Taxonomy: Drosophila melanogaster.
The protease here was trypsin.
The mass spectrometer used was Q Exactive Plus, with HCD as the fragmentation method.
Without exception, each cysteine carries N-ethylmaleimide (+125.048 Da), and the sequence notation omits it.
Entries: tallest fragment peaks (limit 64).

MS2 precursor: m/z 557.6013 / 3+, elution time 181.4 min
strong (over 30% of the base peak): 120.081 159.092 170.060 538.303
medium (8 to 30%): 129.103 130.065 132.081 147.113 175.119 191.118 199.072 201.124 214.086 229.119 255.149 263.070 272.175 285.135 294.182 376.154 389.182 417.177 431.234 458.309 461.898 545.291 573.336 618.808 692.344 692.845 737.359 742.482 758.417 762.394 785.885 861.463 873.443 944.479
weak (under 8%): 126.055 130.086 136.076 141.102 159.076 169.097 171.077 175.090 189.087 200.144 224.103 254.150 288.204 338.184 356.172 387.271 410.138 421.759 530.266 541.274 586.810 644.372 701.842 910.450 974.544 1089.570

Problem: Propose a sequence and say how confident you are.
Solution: ESAFM(+15.99)DIVSHPFFK
Conf.: high

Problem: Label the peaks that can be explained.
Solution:
120.081  imm. F
538.303  y4
861.463  y7
762.394  y6
618.808  y10^2
129.103  y1-18
431.234  y7^2
461.898  y11^3
545.291  y9^2
147.113  y1
376.154  int M(+15.99)DI
199.072  b2-18
417.177  b4-18
692.845  y11^2 isotope
692.344  y11^2
294.182  y2
586.810  y10-64^2
1089.570  y9
189.087  a2
974.544  y8
130.086  y1-17
410.138  int FM(+15.99)D
338.184  y5^2
Further peaks fit a co-eluting peptide: WLGTLFHFAHPASSFHADNADAVLR [z=5] - y1 175.119, y2 288.204, y3 387.271, y4 458.309, y5 573.336, y6 644.372, y7 758.417, y8 873.443, y9 944.479